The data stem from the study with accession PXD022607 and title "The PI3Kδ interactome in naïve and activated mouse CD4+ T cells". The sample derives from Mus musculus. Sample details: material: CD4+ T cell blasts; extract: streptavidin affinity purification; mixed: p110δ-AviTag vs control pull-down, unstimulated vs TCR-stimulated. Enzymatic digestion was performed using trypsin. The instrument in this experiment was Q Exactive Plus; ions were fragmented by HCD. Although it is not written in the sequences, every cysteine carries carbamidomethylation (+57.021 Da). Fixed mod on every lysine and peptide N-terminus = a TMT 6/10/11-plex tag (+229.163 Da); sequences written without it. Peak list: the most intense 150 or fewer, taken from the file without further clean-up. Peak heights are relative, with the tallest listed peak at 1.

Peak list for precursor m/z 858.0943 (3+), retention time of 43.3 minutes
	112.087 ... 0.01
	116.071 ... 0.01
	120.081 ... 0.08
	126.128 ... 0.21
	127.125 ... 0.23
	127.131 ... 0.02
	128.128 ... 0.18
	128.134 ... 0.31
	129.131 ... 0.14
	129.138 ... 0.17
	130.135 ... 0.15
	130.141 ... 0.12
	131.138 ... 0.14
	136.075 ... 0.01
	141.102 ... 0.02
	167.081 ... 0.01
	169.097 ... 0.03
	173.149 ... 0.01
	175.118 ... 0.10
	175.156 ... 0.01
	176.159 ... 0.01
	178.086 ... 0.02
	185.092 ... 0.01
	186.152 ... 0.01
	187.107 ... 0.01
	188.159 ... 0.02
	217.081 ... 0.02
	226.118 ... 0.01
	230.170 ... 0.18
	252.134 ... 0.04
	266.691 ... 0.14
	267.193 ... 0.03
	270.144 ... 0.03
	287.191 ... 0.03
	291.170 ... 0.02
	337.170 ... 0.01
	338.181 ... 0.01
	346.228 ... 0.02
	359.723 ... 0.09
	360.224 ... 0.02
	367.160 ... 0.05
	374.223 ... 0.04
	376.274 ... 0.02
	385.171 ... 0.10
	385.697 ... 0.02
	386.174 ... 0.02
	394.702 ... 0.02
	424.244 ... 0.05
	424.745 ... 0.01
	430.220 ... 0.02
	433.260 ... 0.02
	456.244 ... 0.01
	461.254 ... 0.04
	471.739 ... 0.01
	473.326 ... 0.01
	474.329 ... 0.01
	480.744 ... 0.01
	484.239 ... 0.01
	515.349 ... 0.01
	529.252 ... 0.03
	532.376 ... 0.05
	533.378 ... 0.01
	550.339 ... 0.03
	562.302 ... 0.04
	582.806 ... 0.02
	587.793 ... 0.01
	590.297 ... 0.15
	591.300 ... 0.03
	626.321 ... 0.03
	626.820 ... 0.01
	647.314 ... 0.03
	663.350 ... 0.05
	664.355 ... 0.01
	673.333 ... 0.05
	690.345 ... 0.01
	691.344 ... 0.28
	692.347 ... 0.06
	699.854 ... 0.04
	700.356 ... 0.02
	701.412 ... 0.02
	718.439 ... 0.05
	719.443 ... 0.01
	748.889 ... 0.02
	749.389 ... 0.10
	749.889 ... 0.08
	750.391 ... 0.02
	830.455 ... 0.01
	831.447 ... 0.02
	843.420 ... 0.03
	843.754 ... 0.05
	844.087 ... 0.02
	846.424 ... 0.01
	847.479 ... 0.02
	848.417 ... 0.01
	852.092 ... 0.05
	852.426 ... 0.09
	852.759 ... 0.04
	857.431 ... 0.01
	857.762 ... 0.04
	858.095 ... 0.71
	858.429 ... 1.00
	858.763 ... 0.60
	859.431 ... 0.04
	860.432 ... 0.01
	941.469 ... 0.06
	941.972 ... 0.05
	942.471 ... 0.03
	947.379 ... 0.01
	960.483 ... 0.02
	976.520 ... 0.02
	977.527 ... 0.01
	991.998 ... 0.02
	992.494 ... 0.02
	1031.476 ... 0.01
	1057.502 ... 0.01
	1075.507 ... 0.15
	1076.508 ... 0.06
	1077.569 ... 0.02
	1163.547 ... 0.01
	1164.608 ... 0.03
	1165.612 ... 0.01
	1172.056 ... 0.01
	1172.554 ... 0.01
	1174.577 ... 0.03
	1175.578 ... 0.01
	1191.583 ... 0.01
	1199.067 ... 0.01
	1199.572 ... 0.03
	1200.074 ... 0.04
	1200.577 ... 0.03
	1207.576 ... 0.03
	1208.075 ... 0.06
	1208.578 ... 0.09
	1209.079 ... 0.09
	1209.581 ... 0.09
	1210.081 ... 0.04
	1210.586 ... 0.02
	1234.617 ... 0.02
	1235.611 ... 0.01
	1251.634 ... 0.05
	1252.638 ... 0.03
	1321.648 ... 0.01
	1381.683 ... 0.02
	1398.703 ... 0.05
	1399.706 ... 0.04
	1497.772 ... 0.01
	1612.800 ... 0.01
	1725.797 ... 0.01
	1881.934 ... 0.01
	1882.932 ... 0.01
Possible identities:
1. GSSETPATDVFSSTEEGEKR 99%
Modified residues: only the fixed ones; Formula: C102[13C]8H176N26[15N]2O42; Share of listed intensity explained: 84%; Backbone bonds with an ion: 16 of 19; Taxon: Mus musculus; Order taken from the database: P6-T8, G17-E18
Explained peaks: precursor^3+ isotope (858.429); precursor^3+ (858.095); precursor^3+ 2nd isotope (858.763); reporter (128.134); b5 (691.344); reporter (127.125); reporter (126.128); intact tag (230.170); reporter (128.128); reporter (129.138); b9 (1075.507); reporter (130.135); b4 (590.297); reporter (129.131); reporter (131.138); y2^2+ (266.691); reporter (130.141); y11^2+ (749.389); y1 (175.118); int(PATD) (385.171); precursor-17^3+ (852.426); y4^2+ (359.723); y11^2+ isotope (749.889); imm(F) (120.081); b5 isotope (692.347); b9 isotope (1076.508); y15^2+ (941.469); precursor-18^3+ (852.092); y5^2+ (424.244); b5-18 (673.333); y9 (1251.634); y4 (718.439); y10 (1398.703); y15^2+ isotope (941.972); a5 (663.350); y2 (532.376); a4 (562.302); int(TPA-18) (252.134); y10^2+ (699.854); precursor-17^3+ isotope (852.759); b2 (374.223); b3 (461.254); y10 isotope (1399.706); int(TPA) (270.144); b10 (1174.577); y8 (1164.608); int(PA) (169.097); y9^2+ (626.321); y9 isotope (1252.638); b1 (287.191); y2^2+ isotope (267.193); b4 isotope (591.300); y15^2+ 2nd isotope (942.471); y16^2+ (991.998); y5 (847.479); y16^2+ isotope (992.494); int(PA-28) (141.102); y11^2+ 2nd isotope (750.391); a2 (346.228); reporter (127.131); y4^2+ isotope (360.224); y8^2+ (582.806); y9-17 (1234.617); y6 (976.520); y4-17 (701.412); y7 (1077.569); y10-17 (1381.683); int(SE) (217.081); y10^2+ isotope (700.356); a3 (433.260); int(PATD) isotope (386.174); b8 (960.483); y5^2+ isotope (424.745); y5-17 (830.455); b11 (1321.648); y13-18^2+ (848.417); y11 (1497.772); y9-17 isotope (1235.611); y8 isotope (1165.612); imm(R-17) (112.087); b10 isotope (1175.578); y15 (1881.934); int(PATDV) (484.239); y6 isotope (977.527); y4 isotope (719.443); b9-18 (1057.502); y15 isotope (1882.932); y9^2+ isotope (626.820); y2-17 (515.349); y12 (1612.800); a5 isotope (664.355); y2 isotope (533.378); b15 (1725.797)